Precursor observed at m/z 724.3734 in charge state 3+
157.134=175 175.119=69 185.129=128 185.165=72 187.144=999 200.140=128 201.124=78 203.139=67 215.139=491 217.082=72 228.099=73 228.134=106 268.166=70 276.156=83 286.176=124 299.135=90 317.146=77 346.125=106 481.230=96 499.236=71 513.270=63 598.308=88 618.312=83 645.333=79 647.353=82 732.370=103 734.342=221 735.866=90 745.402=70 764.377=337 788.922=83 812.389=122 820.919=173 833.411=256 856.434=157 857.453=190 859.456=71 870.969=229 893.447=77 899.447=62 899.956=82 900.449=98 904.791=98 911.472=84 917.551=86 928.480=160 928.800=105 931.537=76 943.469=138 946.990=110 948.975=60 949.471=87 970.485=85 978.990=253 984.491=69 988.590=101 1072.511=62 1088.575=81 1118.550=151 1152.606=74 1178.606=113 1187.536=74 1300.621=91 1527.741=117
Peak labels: [(276.156, "y2 +EK"), (618.312, "y5 +NVE"), (812.389, "y6 +H(cam)"), (1072.511, "y8 +M(ox)I"), (1187.536, "y9 +D"), (1300.621, "y10 +L"), (735.866, "y12++ +GI"), (1527.741, "y13 +G"), (764.377, "y13++"), (820.919, "y14++ +I"), (856.434, "y15++ +A"), (899.956, "y16++ +S"), (943.469, "y17++ +S"), (978.990, "y18++ +A"), (215.139, "b2 +TL"), (286.176, "b3 +A"), (788.922, "y14-CH4SO++"), (911.472, "y17-CH4SO++"), (946.990, "y18-CH4SO++"), (268.166, "b3-H2O"), (513.270, "b6-H2O"), (187.144, "a2"), (157.134, "int LA-CO"), (185.129, "int LA"), (228.134, "int IGG"), (317.146, "int ASSA"), (900.449, "y16++ isotope")]
Proposed sequence: TLASSAIGGILDM(ox)IH(cam)NVEEK 90%
Mods: oxidation on M13 and carbamidomethylation on H15; Precursor error: +2.0 ppm

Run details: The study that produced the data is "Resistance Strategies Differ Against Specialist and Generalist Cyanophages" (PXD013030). Experimental condition: organism: Synechococcus; treatment: cyanophage infection. Proteins were subjected to digestion with trypsin. Run on Q Exactive, fragmented with HCD.